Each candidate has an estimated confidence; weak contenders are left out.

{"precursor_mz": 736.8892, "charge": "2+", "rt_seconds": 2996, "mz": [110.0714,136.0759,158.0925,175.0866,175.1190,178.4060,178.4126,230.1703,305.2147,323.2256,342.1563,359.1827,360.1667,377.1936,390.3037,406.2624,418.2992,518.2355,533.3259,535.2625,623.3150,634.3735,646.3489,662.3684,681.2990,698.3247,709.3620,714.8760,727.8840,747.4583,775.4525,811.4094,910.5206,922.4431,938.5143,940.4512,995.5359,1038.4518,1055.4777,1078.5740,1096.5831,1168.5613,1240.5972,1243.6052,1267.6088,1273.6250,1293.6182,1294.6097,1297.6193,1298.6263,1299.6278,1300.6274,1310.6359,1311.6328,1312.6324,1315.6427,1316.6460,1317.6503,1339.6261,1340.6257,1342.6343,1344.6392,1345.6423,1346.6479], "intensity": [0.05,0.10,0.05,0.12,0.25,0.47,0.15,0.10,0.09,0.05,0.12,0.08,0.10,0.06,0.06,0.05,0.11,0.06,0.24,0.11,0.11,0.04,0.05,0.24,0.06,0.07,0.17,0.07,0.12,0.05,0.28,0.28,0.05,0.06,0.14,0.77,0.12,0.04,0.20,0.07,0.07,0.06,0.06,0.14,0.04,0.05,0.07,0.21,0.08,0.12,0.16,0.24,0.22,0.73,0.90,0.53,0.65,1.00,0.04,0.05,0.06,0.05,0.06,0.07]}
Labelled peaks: 175.1190 = y1, 377.1936 = y2, 535.2625 = y4, 698.3247 = y5, 811.4094 = y6, 940.4512 = y7, 1055.4777 = y8, 418.2992 = b1, 533.3259 = b2, 662.3684 = b3, 775.4525 = b4, 938.5143 = b5, 995.5359 = b6, 1096.5831 = b7, 158.0925 = y1-NH3, 359.1827 = y2-H2O, 360.1667 = y2-NH3, 518.2355 = y4-NH3, 681.2990 = y5-NH3, 922.4431 = y7-H2O, 1038.4518 = y8-NH3, 1078.5740 = b7-H2O, 390.3037 = a1, 634.3735 = a3, 747.4583 = a4, 910.5206 = a5, 727.8840 = p-H2O^2, 136.0759 = Y immonium, 305.2147 = cleaved tag
Best match: [TMTpro]-LDELYGTW[Oxidation]R
Match confidence: high, 90%
Also possible: none close
PTMs: a TMTpro tag on the N-terminus and oxidation on W8 | Formula: C61[13C]7H102N14[15N]2O20 | Precursor error: +0.4 ppm | Share of listed intensity explained: 36% | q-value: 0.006 | Protein's organism: Homo sapiens | Precursor neutral mass: 1471.764 Da | Residues the ladder does not order: none

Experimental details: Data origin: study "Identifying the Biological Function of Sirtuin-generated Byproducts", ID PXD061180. The sample was taken from Homo sapiens. The sample: strain: HCT116; material: cell lysate; extract: soluble fraction after 48-58 °C heat gradient; multiplexed treatments: water control, O-acetyl-ADP-ribose, ADP-ribose, nicotinamide, NAD, AMP (1 mM each). Enzyme: trypsin. Mass spectrometer: Orbitrap Fusion Lumos. Fragmentation method: HCD.